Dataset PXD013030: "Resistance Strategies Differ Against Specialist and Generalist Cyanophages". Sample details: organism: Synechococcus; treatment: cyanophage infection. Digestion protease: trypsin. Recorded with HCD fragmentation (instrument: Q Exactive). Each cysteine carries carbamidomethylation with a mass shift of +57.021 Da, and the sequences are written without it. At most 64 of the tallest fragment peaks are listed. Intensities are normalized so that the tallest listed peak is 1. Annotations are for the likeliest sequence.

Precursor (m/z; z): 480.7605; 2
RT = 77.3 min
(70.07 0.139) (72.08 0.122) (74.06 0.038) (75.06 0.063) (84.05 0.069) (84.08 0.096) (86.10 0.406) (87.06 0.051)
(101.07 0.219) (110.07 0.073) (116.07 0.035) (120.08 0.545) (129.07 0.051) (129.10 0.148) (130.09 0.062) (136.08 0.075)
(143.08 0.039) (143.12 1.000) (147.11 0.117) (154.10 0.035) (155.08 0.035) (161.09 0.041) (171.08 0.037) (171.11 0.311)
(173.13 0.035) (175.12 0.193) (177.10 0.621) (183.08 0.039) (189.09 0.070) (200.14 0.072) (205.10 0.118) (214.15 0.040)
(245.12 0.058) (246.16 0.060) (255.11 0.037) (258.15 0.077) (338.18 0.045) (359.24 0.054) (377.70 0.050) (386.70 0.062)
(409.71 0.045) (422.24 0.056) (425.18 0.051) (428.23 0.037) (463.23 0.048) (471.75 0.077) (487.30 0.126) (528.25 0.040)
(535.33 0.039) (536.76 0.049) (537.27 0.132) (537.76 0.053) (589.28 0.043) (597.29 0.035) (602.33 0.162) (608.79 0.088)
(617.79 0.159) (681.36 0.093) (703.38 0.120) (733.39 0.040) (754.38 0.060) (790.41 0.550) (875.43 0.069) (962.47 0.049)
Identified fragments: 175.12 is y1 +R; 246.16 is y2 +A; 359.24 is y3 +L; 487.30 is y4 +Q; 602.33 is y5 +D; 703.38 is y6 +T; 790.41 is y7 +S; 171.11 is b2 +GI; 258.15 is b3 +S; 386.70 is y7-H2O++; 143.12 is a2; 471.75 is prec-H2O++; 161.09 is int ST-CO; 171.08 is int ST-H2O; 189.09 is int ST; 74.06 is imm(T); 84.05 is imm(Q-NH3); 86.10 is imm(L/I); 101.07 is imm(Q)
Hits:
1) GISTDQLAR | secure
Modifications: none
Calculated monoisotopic mass: 959.5036 Da